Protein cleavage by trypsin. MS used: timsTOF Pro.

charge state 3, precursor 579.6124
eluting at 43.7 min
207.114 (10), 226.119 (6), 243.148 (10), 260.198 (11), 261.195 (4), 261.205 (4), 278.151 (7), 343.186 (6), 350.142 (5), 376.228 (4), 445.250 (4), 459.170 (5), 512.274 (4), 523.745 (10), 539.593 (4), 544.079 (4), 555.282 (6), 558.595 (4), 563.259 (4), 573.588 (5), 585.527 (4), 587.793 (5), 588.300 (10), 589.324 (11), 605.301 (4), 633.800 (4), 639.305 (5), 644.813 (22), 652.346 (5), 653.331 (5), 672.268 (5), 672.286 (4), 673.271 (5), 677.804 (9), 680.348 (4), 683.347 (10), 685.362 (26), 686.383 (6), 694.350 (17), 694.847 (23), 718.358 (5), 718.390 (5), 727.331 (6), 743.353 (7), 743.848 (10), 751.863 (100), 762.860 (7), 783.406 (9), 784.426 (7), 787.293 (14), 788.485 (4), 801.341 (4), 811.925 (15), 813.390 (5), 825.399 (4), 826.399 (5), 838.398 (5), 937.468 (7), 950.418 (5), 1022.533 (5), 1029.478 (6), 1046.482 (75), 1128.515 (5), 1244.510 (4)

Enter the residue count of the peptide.
15 amino acid residues.

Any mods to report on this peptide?
Yes, list propionamide on C9.

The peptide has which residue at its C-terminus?
Lysine, written K.

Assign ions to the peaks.
- 260.198: y2 +LK
- 589.324: y5 +VDD
- 718.358: y6 +E
- 1046.482: y9 +PGC[Propionamide]
- 523.745: y9(2+)
- 587.793: y10(2+) +K
- 644.813: y11(2+) +N
- 694.350: y12(2+) +V
- 751.863: y13(2+) +D
- 825.399: y14(2+) +F
- 743.353: y13-NH3(2+)
- 207.114: a2
- 243.148: NK internal
- 459.170: EVDD internal
- 672.268: PGC[Propionamide]EVD internal
- 694.847: y12(2+) isotope
- 743.848: y13-NH3(2+) isotope

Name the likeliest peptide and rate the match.
SFDVNKPGC[Propionamide]EVDDLK (confidence 99%)

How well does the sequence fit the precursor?
By calculation the m/z is 579.6102, which means an error of +3.8 ppm.

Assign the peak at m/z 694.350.
Assignment for m/z 694.350: y12(2+), i.e. the last 12 residues (VNKPGCEVDDLK), charge 2+.

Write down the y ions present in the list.
y2, y5, y6, y9, y10, y11, y12, y13 and y14.

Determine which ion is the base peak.
The peak at m/z 751.863 belongs to y13(2+), i.e. the last 13 residues (DVNKPGCEVDDLK), charge 2+.